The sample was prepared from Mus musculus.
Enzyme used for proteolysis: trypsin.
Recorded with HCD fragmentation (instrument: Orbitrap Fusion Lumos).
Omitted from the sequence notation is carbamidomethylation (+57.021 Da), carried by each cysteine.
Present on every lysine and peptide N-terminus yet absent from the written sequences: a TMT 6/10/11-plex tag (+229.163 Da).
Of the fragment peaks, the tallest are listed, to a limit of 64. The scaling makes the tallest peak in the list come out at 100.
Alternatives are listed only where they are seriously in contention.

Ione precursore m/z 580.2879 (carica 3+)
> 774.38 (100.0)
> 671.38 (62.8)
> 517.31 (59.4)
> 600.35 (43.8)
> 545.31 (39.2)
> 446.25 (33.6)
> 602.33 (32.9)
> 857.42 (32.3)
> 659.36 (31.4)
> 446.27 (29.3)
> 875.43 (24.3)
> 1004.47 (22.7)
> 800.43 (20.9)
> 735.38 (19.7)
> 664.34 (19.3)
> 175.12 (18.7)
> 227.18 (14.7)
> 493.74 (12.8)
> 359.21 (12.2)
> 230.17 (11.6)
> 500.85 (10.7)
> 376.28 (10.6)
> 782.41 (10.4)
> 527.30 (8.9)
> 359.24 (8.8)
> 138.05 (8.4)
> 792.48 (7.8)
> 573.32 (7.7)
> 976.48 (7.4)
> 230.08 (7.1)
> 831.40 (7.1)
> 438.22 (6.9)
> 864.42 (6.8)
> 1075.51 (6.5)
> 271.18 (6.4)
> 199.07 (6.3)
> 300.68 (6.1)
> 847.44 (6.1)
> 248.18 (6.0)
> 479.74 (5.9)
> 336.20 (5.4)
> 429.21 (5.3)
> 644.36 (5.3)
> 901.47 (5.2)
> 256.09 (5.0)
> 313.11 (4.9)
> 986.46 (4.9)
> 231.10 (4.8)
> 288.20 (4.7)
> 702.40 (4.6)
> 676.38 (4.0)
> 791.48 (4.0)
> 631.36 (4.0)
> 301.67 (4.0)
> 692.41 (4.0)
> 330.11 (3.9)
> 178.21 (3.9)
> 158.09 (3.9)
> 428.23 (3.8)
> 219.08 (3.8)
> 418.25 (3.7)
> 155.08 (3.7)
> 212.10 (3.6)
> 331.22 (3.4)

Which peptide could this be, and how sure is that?
1. ESVGGDTEAM[Oxidation]ASALR [almost certain]

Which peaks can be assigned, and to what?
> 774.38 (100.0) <b_6>
> 671.38 (62.8) <y_7-CH4SO>
> 517.31 (59.4) <y_5>
> 600.35 (43.8) <y_6-CH4SO>
> 545.31 (39.2) <b_3>
> 446.25 (33.6) <b_2>
> 602.33 (32.9) <b_4>
> 857.42 (32.3) <b_7-H2O>
> 659.36 (31.4) <b_5>
> 446.27 (29.3) <y_4>
> 875.43 (24.3) <b_7>
> 1004.47 (22.7) <b_8>
> 800.43 (20.9) <y_8-CH4SO>
> 735.38 (19.7) <y_7>
> 664.34 (19.3) <y_6>
> 175.12 (18.7) <y_1>
> 227.18 (14.7) <n/a>
> 493.74 (12.8) <n/a>
> 359.21 (12.2) <b_1>
> 230.17 (11.6) <tag ion>
> 500.85 (10.7) <n/a>
> 376.28 (10.6) <n/a>
> 782.41 (10.4) <n/a>
> 527.30 (8.9) <b_3-H2O>
> 359.24 (8.8) <y_3>
> 138.05 (8.4) <n/a>
> 792.48 (7.8) <n/a>
> 573.32 (7.7) <n/a>
> 976.48 (7.4) <a_8>
> 230.08 (7.1) <int GGD>
> 831.40 (7.1) <n/a>
> 438.22 (6.9) <n/a>
> 864.42 (6.8) <y_8>
> 1075.51 (6.5) <b_9>
> 271.18 (6.4) <y_2-NH3>
> 199.07 (6.3) <n/a>
> 300.68 (6.1) <n/a>
> 847.44 (6.1) <a_7>
> 248.18 (6.0) <n/a>
> 479.74 (5.9) <n/a>
> 336.20 (5.4) <n/a>
> 429.21 (5.3) <n/a>
> 644.36 (5.3) <n/a>
> 901.47 (5.2) <y_9-CH4SO>
> 256.09 (5.0) <n/a>
> 313.11 (4.9) <n/a>
> 986.46 (4.9) <b_8-H2O>
> 231.10 (4.8) <int TE>
> 288.20 (4.7) <y_2>
> 702.40 (4.6) <n/a>
> 676.38 (4.0) <n/a>
> 791.48 (4.0) <n/a>
> 631.36 (4.0) <a_5>
> 301.67 (4.0) <n/a>
> 692.41 (4.0) <n/a>
> 330.11 (3.9) <n/a>
> 178.21 (3.9) <n/a>
> 158.09 (3.9) <y_1-NH3>
> 428.23 (3.8) <b_2-H2O>
> 219.08 (3.8) <int AM[Oxidation]>
> 418.25 (3.7) <a_2>
> 155.08 (3.7) <n/a>
> 212.10 (3.6) <n/a>
> 331.22 (3.4) <a_1>

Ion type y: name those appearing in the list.
y1, y2, y3, y4, y5, y6, y7 and y8.

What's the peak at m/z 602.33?
The m/z 602.33 peak is b_4, meaning the first 4 residues (ESVG), charge 1+.

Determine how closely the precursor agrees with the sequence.
Computed m/z 580.2875, giving +0.7 ppm error.